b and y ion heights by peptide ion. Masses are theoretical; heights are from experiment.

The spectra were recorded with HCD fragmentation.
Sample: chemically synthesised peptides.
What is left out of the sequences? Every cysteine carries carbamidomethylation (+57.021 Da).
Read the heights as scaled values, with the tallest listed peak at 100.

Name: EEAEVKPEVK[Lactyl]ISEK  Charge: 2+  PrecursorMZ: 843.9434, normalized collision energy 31
147.11/40 = y1+
259.09/14 = b2+
276.16/7 = y2+
330.13/16 = b3+
363.19/25 = y3+
459.17/37 = b4+
501.28/3 = y8++
558.24/14 = b5+
565.33/11 = y9++
606.31/2 = b10++
676.39/16 = y5+
679.38/5 = y11++
686.34/5 = b6+
706.37/2 = b12++
714.90/10 = y12++
775.46/10 = y6+
779.42/12 = y13++
783.39/5 = b7+
904.50/3 = y7+
912.43/2 = b8+
1001.55/100 = y8+
1129.65/33 = y9+
1211.62/8 = b10+
1228.71/12 = y10+
1324.70/5 = b11+
1357.76/2 = y11+
1428.79/1 = y12+
1540.77/2 = b13+

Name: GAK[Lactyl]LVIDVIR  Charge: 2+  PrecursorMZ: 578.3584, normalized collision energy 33
129.07/6 = b2+
175.12/14 = y1+
288.20/5 = y2+
329.18/87 = b3+
387.27/21 = y3+
414.27/3 = y7++
442.27/9 = b4+
502.30/18 = y4+
514.33/2 = y8++
541.33/4 = b5+
615.38/51 = y5+
714.45/95 = y6+
827.53/100 = y7+
1027.65/9 = y8+

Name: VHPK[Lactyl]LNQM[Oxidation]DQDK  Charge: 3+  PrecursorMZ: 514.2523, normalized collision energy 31
147.11/62 = y1+
237.13/100 = b2+
262.14/12 = y2+
267.66/6 = b4++
324.20/7 = b5++
326.63/5 = y5++
334.19/11 = b3+
381.22/31 = b6++
390.20/20 = y3+
445.25/16 = b7++
447.68/4 = y7++
504.23/2 = y8++
505.23/82 = y4+
534.30/49 = b4+
647.39/33 = b5+
652.26/18 = y5+
652.81/12 = y10++
697.82/4 = b11++
761.43/18 = b6+
780.32/3 = y6+
894.36/11 = y7+
1007.45/3 = y8+

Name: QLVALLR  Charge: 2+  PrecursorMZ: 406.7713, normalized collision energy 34
175.12/64 = y1+
242.15/6 = b2+
288.20/21 = y2+
401.29/35 = y3+
472.32/98 = y4+
571.39/100 = y5+
684.48/10 = y6+